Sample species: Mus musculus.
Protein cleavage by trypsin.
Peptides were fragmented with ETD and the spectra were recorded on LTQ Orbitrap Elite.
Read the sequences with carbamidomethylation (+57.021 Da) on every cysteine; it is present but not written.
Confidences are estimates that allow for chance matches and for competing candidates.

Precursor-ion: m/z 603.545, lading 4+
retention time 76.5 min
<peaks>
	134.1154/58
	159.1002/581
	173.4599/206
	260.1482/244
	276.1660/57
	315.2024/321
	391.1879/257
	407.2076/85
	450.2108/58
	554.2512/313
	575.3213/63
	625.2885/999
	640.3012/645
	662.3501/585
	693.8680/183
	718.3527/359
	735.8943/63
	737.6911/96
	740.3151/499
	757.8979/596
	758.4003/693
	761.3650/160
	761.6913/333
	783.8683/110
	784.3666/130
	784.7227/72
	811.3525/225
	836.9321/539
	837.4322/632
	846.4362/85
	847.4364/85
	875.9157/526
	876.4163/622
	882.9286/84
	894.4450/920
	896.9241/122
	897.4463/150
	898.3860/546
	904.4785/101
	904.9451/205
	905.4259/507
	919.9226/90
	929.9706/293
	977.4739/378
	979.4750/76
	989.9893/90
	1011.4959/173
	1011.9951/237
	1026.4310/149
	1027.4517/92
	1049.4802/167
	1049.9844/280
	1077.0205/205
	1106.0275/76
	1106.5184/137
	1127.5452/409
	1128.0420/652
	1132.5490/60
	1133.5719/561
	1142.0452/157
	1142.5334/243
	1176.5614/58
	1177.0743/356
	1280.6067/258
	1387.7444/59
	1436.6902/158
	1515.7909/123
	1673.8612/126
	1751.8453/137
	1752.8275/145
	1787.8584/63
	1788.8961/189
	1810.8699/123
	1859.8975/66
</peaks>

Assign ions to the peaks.
z5 = 625.2885; c16^2 = 894.4450; c13^2 isotope = 758.4003; c20^2 isotope = 1128.0420; z11^2 = 640.3012; c15^2 isotope = 837.4322; z15^2 isotope = 876.4163; c13^2 = 757.8979; c6 = 662.3501; z1 = 159.1002; c10 = 1133.5719; z8 = 898.3860; c15^2 = 836.9321; z15^2 = 875.9157; z6 = 740.3151; c20^2 = 1127.5452; c9 = 977.4739; z12^2 = 718.3527; c3 = 315.2024; z4 = 554.2512; c17^2 = 929.9706; z18^2 isotope = 1049.9844; z11+H = 1280.6067; z3 = 391.1879; z2 = 260.1482; c18^2 isotope = 1011.9951; z7 = 811.3525; c19^2 = 1077.0205; c12^2 = 693.8680; c18^2 = 1011.4959; z18^2 = 1049.4802; z13^2 isotope = 784.3666; z13^2 = 783.8683; z9+H = 1027.4517; c8 isotope = 847.4364; y3 = 407.2076; c8 = 846.4362; c5 = 575.3213; y2 = 276.1660

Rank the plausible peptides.
LSPYPSSPMRRPQSADAYMTR, very high

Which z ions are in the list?
z1, z2, z3, z4, z5, z6, z7, z8, z11, z12, z13, z15 and z18.

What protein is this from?
WD repeat-containing protein 47 (Wdr47, Q8CGF6), residues 291 to 311.

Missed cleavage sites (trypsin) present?
1: after R10.

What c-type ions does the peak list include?
c3, c5, c6, c8, c9, c10, c12, c13, c15, c16, c17, c18, c19 and c20.